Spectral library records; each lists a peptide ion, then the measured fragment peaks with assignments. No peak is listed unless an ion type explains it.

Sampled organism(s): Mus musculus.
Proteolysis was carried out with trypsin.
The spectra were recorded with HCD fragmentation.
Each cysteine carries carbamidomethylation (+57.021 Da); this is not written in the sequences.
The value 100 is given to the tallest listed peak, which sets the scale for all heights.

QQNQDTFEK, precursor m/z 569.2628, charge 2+
120.081 40 immonium F
129.102 89 y1-H2O
130.087 28 y1-NH3
147.112 76 y1
240.098 63 b2-NH3
243.106 28 internal QN
258.144 79 y2-H2O
276.155 31 y2
423.223 64 y3
524.272 100 y4
560.257 89 precursor-H2O++
596.247 35 b5-H2O
639.297 71 y5
697.294 42 b6-H2O
750.335 50 y6-NH3
881.399 56 y7
973.397 34 b8-H2O
Probability: 99%